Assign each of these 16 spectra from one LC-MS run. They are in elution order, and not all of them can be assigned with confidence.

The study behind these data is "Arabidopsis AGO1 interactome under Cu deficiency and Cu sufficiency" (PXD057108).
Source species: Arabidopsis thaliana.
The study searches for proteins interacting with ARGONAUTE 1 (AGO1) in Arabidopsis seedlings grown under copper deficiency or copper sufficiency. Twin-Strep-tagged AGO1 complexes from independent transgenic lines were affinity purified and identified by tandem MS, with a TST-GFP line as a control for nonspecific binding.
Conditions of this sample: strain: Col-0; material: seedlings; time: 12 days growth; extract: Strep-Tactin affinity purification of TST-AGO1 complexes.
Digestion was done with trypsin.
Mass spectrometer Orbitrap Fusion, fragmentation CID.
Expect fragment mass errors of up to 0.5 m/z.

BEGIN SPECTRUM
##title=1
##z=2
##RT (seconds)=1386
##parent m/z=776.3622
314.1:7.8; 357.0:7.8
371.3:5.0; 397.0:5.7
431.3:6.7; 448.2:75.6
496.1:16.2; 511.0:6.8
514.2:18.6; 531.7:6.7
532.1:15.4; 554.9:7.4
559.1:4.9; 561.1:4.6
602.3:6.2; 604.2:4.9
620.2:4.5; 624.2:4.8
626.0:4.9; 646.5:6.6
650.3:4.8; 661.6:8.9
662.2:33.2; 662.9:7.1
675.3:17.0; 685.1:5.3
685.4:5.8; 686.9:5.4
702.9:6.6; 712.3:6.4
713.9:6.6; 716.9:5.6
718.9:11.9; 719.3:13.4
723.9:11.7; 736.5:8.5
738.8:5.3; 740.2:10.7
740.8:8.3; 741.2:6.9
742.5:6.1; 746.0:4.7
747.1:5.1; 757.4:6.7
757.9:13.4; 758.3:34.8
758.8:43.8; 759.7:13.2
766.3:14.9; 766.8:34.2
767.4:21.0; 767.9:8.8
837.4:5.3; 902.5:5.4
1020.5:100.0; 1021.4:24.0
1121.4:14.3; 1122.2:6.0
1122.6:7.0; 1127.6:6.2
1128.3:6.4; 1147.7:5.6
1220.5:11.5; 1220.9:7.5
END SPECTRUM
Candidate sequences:
* TTEVTPSGESGNSTGK [good]
Mods: none | Cleavages seen: 5 of 15
Annotation: {"y7": 650.3, "y11": 1020.5, "y12": 1121.4, "y13": 1220.5, "y14^2+": 675.3, "b4": 431.3, "b5": 532.1, "b9": 902.5, "b3-H2O": 314.1, "b5-H2O": 514.2, "precursor-H2O^2+": 767.4, "y11 iso1": 1021.4, "y12 iso1": 1122.2}

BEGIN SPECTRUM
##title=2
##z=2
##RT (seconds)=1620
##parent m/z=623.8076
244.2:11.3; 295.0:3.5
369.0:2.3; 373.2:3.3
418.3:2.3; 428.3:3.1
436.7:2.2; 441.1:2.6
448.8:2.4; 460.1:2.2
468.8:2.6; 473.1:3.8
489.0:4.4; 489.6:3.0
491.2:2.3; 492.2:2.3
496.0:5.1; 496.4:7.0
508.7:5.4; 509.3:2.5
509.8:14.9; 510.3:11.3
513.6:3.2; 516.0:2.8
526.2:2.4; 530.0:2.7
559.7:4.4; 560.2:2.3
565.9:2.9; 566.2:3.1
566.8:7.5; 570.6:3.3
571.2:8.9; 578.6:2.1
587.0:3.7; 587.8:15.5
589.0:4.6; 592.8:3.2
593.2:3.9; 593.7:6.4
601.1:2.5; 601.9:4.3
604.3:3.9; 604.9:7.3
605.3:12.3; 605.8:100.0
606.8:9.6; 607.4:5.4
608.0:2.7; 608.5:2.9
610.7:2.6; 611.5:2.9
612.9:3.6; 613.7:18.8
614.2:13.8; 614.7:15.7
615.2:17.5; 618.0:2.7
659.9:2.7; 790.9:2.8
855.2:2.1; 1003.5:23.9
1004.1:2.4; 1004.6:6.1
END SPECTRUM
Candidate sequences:
* TTVASHFGSDPK [good]
Mods: none | Cleavages seen: 3 of 11
Annotation: {"y2": 244.2, "b4": 373.2, "b5": 460.1, "b10": 1003.5, "y4-H2O": 428.3}

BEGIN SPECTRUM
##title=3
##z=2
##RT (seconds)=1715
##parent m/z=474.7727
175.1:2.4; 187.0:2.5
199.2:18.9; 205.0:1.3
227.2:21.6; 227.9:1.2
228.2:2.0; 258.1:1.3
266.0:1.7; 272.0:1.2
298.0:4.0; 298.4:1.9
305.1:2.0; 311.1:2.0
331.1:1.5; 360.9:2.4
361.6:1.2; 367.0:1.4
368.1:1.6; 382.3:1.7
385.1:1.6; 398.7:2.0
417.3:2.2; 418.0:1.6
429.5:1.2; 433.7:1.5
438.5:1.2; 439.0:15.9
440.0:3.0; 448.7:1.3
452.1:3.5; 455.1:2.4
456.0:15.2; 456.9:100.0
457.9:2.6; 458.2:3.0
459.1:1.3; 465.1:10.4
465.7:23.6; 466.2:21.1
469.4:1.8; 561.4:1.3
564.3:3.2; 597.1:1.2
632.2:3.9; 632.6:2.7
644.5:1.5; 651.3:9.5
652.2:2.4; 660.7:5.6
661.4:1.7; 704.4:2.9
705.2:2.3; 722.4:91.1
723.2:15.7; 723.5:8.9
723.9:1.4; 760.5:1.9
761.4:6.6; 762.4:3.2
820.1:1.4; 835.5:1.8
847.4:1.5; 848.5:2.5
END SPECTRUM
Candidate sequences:
* LLASSSSVGK [good]
Mods: none | Cleavages seen: 3 of 9
Annotation: {"y6": 564.3, "y7": 651.3, "y8": 722.4, "b2": 227.2, "b3": 298.0, "y2-NH3": 187.0, "y8-H2O": 704.4, "a2": 199.2, "precursor-H2O^2+": 465.7, "y7 iso1": 652.2, "y8 iso1": 723.2}

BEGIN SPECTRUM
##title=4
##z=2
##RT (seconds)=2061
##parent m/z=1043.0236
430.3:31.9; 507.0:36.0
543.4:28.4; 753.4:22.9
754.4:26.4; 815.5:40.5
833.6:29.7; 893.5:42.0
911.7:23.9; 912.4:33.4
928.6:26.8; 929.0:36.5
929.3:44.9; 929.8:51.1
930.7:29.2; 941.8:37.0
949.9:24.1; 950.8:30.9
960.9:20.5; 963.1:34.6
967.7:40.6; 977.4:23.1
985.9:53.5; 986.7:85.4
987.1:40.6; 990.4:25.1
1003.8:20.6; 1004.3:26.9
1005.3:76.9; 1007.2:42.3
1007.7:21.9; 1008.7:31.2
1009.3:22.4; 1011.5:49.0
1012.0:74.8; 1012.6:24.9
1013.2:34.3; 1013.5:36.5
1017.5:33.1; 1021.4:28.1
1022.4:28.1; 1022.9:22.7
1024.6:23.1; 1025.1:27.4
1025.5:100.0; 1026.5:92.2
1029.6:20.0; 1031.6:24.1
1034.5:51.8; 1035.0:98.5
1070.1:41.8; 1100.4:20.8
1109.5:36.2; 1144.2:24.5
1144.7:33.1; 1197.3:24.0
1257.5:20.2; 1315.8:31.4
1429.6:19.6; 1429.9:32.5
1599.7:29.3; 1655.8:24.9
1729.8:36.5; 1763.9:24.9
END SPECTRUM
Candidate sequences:
* KLDENGNGLNTNGGGTIGPTR [good]
Mods: none | Cleavages seen: 7 of 20
Annotation: {"y4": 430.3, "y5": 543.4, "y9": 815.5, "y10": 929.3, "y12": 1144.7, "y13": 1257.5, "y17": 1599.7, "b17": 1655.8, "b7-H2O": 753.4, "b7-NH3": 754.4}

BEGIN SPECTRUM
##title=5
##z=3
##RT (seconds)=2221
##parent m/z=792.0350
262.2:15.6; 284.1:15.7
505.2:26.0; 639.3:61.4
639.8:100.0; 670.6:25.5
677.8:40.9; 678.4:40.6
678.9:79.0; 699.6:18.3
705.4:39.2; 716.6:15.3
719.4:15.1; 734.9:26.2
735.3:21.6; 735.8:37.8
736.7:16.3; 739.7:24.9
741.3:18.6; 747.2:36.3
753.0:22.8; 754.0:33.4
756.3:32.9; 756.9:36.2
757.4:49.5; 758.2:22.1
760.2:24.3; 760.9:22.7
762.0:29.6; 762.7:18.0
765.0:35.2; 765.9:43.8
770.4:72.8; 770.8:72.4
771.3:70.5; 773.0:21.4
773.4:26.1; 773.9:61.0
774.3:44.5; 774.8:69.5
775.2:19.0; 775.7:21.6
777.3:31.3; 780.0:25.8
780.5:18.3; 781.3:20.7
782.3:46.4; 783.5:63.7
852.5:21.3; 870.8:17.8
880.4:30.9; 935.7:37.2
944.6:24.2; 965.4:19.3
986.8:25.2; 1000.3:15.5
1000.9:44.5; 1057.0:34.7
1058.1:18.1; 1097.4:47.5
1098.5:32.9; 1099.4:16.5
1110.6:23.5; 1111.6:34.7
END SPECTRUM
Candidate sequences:
* TC[Carbamidomethyl]LLQNDHDPSKLM[Oxidation]AETPC[Carbamidomethyl]K [firm]
Mods: carbamidomethylation on C2, oxidation on M14 and carbamidomethylation on C19 | Cleavages seen: 7 of 19
Annotation: {"y4": 505.2, "y7": 852.5, "y8": 965.4, "y11^2+": 639.8, "y15^2+": 880.4, "y17^2+": 1000.9, "y18^2+": 1057.0, "b2": 262.2, "b9": 1097.4, "b13^2+": 762.0, "b16^2+": 935.7, "y6 or b12^2+": 705.4, "b9 iso1": 1098.5}

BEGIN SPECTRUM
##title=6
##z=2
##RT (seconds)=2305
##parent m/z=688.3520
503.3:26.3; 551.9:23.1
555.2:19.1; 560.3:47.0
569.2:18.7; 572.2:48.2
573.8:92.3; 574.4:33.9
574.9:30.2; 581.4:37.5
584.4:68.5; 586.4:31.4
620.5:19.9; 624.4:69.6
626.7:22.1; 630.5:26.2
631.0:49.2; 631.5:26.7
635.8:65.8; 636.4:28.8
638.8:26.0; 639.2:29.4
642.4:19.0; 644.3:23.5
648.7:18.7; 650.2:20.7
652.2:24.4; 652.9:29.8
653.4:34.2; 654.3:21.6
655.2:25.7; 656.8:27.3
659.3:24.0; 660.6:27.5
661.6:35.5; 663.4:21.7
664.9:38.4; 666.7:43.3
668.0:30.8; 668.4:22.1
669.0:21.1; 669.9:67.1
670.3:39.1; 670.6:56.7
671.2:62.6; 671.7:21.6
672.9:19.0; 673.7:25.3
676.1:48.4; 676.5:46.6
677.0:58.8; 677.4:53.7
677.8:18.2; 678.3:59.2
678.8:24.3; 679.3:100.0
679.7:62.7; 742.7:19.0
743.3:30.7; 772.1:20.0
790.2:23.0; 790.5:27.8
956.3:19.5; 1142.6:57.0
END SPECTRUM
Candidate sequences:
* VDELEKEIADSK [good]
Mods: none | Cleavages seen: 4 of 11
Annotation: {"y7": 790.5, "y10^2+": 581.4, "b5": 586.4, "b8": 956.3, "b10": 1142.6, "y6-H2O": 644.3, "precursor-H2O^2+": 679.3}

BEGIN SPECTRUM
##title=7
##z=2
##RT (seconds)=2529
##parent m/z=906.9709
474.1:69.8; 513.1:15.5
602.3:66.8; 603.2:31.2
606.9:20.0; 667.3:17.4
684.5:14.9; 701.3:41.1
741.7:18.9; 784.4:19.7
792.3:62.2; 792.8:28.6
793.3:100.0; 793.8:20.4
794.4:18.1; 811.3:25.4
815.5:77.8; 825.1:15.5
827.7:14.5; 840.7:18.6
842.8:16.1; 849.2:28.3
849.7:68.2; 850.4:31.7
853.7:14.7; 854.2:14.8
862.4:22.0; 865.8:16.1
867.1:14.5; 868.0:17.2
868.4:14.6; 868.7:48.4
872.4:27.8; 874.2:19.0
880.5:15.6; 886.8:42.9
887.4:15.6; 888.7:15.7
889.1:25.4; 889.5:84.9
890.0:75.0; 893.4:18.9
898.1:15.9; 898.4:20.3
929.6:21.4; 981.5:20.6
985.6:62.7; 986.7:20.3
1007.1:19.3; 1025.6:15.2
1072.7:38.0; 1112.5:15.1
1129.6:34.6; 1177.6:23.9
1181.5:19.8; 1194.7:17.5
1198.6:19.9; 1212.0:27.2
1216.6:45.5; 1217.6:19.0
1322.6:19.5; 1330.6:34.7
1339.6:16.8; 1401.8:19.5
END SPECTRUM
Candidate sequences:
* LNLAANSGSGLNVQGQNR [firm]
Mods: none | Cleavages seen: 11 of 17
Annotation: {"y4": 474.1, "y5": 602.3, "y6": 701.3, "y7": 815.5, "y9": 985.6, "y10": 1072.7, "y11": 1129.6, "y12": 1216.6, "y13": 1330.6, "y14": 1401.8, "y17^2+": 850.4, "b7": 684.5, "b8": 741.7, "b12": 1112.5, "b14": 1339.6, "b7-NH3": 667.3, "b9-NH3": 811.3, "b10-NH3": 868.4, "b11-NH3": 981.5, "b13-NH3": 1194.7, "precursor-H2O^2+": 898.1, "y5 iso1": 603.2, "y9 iso1": 986.7, "y12 iso1": 1217.6}

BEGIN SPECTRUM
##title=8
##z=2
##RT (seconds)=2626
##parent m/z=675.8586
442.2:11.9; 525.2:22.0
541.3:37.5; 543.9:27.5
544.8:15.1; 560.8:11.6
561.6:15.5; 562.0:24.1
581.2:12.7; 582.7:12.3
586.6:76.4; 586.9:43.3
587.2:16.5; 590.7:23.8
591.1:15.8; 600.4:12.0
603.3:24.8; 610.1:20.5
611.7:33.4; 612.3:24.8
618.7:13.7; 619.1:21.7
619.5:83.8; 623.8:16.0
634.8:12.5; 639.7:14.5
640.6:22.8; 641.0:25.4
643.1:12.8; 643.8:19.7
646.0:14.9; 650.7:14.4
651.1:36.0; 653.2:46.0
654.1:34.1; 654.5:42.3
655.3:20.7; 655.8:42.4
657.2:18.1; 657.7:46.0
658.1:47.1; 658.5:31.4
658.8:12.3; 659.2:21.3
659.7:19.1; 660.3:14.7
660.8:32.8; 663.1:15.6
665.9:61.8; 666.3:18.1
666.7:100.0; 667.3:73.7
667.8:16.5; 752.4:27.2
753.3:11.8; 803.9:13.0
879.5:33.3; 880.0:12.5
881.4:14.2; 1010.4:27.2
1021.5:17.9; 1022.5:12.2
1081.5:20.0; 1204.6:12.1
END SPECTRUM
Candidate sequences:
* LGVAEEVKAC[Carbamidomethyl]FK [firm]
Mods: carbamidomethylation on C10 | Cleavages seen: 8 of 11
Annotation: {"y4": 525.2, "y5": 653.2, "y6": 752.4, "y7": 881.4, "y8": 1010.4, "y9": 1081.5, "y9^2+": 541.3, "y11^2+": 619.5, "b11": 1204.6, "b6-H2O": 581.2, "b9-H2O": 879.5, "a5": 442.2, "precursor-H2O^2+": 666.7, "y6 iso1": 753.3}

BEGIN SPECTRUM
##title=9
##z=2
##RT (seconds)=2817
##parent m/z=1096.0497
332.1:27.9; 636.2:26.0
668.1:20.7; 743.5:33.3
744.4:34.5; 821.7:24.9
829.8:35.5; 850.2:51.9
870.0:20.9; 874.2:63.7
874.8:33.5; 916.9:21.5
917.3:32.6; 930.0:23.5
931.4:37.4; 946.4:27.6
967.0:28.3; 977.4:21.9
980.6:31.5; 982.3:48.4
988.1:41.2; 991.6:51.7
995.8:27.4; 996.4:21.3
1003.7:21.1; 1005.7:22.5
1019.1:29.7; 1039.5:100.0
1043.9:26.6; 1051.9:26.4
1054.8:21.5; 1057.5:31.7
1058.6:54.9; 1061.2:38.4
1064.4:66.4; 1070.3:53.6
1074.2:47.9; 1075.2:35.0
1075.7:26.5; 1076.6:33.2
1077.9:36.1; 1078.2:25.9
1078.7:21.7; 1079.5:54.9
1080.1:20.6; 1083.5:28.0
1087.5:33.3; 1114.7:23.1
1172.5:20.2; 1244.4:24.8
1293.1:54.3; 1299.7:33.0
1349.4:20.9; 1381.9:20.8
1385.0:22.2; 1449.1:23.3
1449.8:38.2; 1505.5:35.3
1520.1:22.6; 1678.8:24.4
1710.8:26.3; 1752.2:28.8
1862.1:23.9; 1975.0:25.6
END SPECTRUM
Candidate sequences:
* NRYPPDEIESSSETAALIAK [tentative]
Annotation: {"y11": 1077.9, "b6": 743.5, "b9": 1114.7, "precursor-H2O^2+": 1087.5}

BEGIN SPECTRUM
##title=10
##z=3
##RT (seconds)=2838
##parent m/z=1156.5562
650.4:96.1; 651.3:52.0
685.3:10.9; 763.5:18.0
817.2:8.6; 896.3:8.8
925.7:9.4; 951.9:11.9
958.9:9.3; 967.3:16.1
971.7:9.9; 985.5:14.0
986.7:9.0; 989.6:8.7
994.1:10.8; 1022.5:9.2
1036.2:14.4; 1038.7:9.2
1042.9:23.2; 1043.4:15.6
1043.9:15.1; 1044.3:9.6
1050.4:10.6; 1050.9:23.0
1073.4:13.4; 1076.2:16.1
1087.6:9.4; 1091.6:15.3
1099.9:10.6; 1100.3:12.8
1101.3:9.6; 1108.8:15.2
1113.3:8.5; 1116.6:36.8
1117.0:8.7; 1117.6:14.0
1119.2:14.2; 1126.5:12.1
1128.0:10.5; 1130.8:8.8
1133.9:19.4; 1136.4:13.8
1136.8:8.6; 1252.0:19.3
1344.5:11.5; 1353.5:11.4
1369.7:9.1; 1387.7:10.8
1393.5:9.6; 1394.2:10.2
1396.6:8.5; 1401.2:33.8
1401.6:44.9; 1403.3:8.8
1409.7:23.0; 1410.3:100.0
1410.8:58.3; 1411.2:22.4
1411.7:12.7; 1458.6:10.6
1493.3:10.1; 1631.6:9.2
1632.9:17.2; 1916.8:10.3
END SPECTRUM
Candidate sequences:
* GPQTVHDASNQSFQQYGNQYTPAGQLPPPPSR [tentative]
Annotation: {"y6": 650.4, "y7": 763.5, "y11": 1116.6, "y19^2+": 1050.4, "y27^2+": 1493.3, "b13": 1369.7, "b13^2+": 685.3, "b25^2+": 1353.5, "b26^2+": 1409.7, "b27^2+": 1458.6, "b10-H2O": 989.6, "y6 iso1": 651.3}

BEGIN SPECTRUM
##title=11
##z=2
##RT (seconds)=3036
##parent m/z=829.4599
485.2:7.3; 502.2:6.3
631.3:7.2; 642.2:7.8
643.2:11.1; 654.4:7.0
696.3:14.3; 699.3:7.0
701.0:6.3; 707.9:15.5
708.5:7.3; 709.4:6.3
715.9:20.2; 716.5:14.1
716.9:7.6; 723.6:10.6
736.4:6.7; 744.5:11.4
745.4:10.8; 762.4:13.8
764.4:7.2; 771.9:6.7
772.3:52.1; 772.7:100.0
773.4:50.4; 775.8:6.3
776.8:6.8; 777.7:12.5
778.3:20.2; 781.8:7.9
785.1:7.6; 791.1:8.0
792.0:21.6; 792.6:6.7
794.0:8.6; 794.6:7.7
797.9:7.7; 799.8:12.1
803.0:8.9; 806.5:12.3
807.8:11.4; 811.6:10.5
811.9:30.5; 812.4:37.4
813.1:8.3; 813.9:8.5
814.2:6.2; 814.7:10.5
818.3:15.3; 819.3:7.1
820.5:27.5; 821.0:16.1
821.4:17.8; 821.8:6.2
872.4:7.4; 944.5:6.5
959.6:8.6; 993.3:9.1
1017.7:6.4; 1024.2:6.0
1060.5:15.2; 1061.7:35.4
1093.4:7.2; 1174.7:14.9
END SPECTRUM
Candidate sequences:
* LNQEITSKIEEVVR [firm]
Mods: none | Cleavages seen: 8 of 13
Annotation: {"y4": 502.2, "y5": 631.3, "y6": 744.5, "y7": 872.4, "y8": 959.6, "y9": 1060.5, "y12^2+": 715.9, "y13^2+": 772.7, "b6": 699.3, "precursor-H2O^2+": 820.5}

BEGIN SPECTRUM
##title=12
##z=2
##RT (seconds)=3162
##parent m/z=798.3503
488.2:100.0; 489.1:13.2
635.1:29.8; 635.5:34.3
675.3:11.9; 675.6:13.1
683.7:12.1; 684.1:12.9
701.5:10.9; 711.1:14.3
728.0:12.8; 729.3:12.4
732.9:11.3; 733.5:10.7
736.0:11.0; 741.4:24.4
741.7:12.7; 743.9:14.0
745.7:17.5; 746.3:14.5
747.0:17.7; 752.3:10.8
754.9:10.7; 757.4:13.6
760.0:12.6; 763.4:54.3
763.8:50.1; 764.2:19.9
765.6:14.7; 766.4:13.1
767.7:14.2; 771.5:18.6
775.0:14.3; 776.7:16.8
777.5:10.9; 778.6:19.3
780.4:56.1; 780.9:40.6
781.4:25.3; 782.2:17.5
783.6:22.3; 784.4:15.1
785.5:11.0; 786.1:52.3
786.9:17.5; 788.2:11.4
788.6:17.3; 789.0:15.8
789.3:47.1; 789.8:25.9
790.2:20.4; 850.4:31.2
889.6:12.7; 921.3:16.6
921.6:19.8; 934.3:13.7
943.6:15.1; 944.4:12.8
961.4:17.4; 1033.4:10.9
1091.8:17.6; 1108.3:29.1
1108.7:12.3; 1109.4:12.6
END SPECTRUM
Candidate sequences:
* ADMNGWASQFPSER [good]
Mods: none | Cleavages seen: 5 of 13
Annotation: {"y4": 488.2, "y5": 635.5, "y6": 763.4, "y7": 850.4, "y8": 921.6, "b6": 675.3, "b7": 746.3, "b9": 961.4, "b10": 1108.3, "b7-NH3": 729.3, "precursor-H2O^2+": 789.3}

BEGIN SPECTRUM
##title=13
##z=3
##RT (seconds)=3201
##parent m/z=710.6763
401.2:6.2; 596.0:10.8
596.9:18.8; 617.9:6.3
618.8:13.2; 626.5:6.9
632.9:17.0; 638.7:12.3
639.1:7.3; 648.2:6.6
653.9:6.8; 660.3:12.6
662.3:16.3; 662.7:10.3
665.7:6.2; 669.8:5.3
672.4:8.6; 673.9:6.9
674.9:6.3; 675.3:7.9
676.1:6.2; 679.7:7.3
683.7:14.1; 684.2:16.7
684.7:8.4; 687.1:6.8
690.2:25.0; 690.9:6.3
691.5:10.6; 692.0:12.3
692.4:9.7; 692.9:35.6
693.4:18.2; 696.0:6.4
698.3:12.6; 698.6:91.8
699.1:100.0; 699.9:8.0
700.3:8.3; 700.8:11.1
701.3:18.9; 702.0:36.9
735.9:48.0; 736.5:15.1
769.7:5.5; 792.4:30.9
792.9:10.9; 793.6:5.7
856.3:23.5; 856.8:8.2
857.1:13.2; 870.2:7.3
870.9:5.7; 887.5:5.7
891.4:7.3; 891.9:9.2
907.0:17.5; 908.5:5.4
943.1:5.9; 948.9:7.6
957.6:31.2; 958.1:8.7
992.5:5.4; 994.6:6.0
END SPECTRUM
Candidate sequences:
* DTTTQLFSENNGFGSIDKR [good]
Mods: none | Cleavages seen: 9 of 18
Annotation: {"y6": 675.3, "y11^2+": 618.8, "y12^2+": 662.3, "y13^2+": 735.9, "y14^2+": 792.4, "y15^2+": 856.3, "y16^2+": 907.0, "y17^2+": 957.6, "b6": 660.3, "b11^2+": 626.5}

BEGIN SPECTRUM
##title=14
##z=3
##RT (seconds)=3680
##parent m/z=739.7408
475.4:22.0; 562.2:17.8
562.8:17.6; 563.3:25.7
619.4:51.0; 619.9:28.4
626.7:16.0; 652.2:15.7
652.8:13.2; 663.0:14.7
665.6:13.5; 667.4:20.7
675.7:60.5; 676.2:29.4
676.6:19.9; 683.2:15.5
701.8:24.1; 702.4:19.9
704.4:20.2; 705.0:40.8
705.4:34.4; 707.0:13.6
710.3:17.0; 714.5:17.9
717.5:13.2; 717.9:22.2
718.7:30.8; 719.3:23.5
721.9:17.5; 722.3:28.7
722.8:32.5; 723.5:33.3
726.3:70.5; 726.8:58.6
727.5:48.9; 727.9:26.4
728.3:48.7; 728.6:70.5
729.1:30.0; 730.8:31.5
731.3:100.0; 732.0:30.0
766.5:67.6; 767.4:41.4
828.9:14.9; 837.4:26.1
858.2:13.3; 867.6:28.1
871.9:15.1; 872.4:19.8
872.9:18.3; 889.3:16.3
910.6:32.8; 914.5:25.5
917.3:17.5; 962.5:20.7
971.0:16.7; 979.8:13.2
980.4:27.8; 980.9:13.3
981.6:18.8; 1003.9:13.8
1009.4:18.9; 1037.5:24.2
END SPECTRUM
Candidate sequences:
* C[Carbamidomethyl]IQRLDQPIILTGFSTLNK [good]
Mods: carbamidomethylation on C1 | Cleavages seen: 6 of 18
Annotation: {"y4": 475.4, "y5": 562.2, "y7": 766.5, "y8": 867.6, "b7": 914.5, "b10^2+": 619.4, "b11^2+": 676.2, "b12^2+": 726.3, "b15^2+": 872.4, "y7 iso1": 767.4}

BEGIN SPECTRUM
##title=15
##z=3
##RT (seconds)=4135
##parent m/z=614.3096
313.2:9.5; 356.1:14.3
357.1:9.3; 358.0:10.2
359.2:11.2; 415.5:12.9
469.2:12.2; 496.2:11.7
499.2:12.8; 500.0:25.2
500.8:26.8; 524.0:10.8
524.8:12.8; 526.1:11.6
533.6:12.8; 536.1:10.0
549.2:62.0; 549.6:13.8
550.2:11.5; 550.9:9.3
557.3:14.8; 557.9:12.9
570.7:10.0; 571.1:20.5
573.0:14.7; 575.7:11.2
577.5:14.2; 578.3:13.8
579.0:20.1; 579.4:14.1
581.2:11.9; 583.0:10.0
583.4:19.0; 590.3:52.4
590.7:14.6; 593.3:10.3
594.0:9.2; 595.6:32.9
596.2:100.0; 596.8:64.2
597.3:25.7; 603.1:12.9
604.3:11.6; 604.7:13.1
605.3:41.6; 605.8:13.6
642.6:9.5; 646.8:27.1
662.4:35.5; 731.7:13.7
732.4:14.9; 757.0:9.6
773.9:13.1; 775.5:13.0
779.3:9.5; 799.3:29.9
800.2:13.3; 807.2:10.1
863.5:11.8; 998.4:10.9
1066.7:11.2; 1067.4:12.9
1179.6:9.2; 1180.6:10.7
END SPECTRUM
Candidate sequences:
* FPTANDFGSEIIPFSAK [good]
Mods: none | Cleavages seen: 5 of 16
Annotation: {"y5": 549.2, "y6": 662.4, "y7": 775.5, "y9^2+": 496.2, "b9^2+": 469.2, "b11": 1179.6, "b11^2+": 590.3, "y10^2+ or b10-H2O^2+": 524.8, "b12^2+ or y12-H2O^2+": 646.8}

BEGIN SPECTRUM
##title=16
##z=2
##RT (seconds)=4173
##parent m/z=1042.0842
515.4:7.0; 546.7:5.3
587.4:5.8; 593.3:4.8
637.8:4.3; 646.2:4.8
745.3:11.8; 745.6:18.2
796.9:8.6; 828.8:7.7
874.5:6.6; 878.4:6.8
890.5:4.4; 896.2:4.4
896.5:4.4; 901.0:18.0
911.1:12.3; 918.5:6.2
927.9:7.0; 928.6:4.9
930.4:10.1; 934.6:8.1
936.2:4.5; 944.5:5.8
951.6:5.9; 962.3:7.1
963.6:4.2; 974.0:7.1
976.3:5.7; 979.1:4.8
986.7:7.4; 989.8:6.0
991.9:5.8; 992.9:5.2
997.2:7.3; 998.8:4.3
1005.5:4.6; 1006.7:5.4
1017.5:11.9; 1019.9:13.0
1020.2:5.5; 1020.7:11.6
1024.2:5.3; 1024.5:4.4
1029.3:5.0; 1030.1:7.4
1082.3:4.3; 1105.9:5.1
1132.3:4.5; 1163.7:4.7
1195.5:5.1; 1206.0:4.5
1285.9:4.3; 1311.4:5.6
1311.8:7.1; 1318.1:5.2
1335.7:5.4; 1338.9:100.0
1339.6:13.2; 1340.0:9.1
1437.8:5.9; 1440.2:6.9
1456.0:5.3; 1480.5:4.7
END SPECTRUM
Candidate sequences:
* IAVFSQVPAENGELIQVLR [good]
Mods: none | Cleavages seen: 4 of 18
Annotation: {"y4": 515.4, "y8": 927.9, "y12": 1338.9, "b7": 745.6, "b14": 1456.0, "b9-NH3": 896.5}